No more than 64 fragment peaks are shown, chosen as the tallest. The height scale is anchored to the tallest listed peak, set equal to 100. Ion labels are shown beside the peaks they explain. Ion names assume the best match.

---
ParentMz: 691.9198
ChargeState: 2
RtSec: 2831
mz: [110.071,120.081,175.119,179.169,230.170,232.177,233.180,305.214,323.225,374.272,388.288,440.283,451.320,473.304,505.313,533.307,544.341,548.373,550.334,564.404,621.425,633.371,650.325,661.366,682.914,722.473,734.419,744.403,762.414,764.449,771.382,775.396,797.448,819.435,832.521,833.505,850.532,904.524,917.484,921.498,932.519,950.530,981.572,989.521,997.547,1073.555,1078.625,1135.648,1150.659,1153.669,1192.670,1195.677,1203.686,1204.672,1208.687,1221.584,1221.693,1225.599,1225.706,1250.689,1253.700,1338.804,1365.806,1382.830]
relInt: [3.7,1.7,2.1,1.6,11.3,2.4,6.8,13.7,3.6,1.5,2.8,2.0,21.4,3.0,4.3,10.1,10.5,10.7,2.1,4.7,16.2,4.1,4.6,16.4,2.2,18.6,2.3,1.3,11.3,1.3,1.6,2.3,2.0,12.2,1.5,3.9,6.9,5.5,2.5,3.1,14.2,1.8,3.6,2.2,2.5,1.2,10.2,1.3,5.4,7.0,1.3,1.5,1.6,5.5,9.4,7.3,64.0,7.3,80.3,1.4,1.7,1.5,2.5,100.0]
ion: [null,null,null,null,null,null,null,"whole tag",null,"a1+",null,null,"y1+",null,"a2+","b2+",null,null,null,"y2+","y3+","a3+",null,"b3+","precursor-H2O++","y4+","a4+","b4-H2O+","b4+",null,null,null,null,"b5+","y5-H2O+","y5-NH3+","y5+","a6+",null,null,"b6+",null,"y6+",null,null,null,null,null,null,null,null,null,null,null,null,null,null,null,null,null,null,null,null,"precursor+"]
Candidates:
- (+304.21)-PMQTGIK(+304.21) (confidence 0.99)
Modifications: a TMTpro tag on the N-terminus and a TMTpro tag on K7; Calculated mass: 1381.8249 Da; Share of listed intensity explained: 48%; Bond coverage: 6 of 6; Order not fixed by the main ion series: none

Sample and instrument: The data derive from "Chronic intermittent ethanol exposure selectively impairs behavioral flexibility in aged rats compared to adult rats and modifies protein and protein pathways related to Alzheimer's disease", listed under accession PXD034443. The biological source of the sample is Rattus norvegicus. Recorded for this sample: material: hippocampus; time: aged (70 weeks old at start); tmt mix: ethanol gavage and water gavage rats; fraction: 13. Digestion: trypsin. Instrument | Q Exactive HF.